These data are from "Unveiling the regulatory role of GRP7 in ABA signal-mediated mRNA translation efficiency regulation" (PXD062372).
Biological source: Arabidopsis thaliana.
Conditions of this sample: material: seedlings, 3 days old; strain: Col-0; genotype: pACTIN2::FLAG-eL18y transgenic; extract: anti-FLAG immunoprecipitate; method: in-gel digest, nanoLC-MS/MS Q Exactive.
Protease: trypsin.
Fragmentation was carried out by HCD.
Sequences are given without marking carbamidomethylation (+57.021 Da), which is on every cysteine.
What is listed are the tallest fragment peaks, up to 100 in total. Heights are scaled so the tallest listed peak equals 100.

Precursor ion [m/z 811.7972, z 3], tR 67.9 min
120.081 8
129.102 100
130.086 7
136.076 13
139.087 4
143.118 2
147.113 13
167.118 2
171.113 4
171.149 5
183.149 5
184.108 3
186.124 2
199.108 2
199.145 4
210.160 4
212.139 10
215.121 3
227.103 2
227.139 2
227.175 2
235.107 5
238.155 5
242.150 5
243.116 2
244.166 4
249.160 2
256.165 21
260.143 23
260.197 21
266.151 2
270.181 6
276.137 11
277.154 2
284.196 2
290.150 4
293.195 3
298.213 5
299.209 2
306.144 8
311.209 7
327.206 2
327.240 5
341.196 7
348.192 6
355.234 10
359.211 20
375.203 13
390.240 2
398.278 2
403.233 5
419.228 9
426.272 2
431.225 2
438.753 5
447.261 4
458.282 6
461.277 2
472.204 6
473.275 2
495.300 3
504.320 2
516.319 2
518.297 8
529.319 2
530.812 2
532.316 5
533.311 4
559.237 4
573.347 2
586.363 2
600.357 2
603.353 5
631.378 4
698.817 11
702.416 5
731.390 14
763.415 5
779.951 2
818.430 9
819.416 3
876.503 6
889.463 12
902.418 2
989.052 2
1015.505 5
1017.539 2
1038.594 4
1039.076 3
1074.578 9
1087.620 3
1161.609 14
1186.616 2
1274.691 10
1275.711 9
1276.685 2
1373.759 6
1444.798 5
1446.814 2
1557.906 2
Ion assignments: {"y_1+ +K": 147.113, "y_2+ +I": 260.197, "y_7+": 731.390, "y_8+ +S": 818.430, "y_9+ +A": 889.463, "y_10+ +K": 1017.539, "y_11+ +G": 1074.578, "y_12+ +S": 1161.609, "y_13+ +L": 1274.691, "y_14+ +V": 1373.759, "y_15+ +A": 1444.798, "y_16+ +L": 1557.906, "y_22++": 1087.620, "b_2+ +MK": 260.143, "b_3+ +V": 359.211, "b_4+ +V": 458.282, "b_5+ +A": 529.319, "b_6+ +A": 600.357, "b_7+ +Y": 763.415, "b_8+ +L": 876.503, "b_8++": 438.753, "b_9++ +L": 495.300, "b_10++ +A": 530.812, "y_1-H2O+": 129.102, "y_1-NH3+": 130.086, "y_4-NH3++": 215.121, "b_2-NH3+": 243.116, "b_3-H2O+": 341.196, "internal VAA": 242.150, "internal VVA": 270.181, "internal LAV": 284.196, "internal LLA": 298.213, "internal AAY": 306.144, "internal KVV": 327.240, "internal AYL": 348.192, "internal YLL": 390.240, "internal KVVA": 398.278, "internal AAYL": 419.228, "internal AYLL": 461.277, "internal PTSAD": 472.204, "immonium Y": 136.076}
Candidate sequences:
- MKVVAAYLLAVLSGKASPTSADIK | 99%
Formula: C110H189N27O32S
Share of listed intensity explained: 59%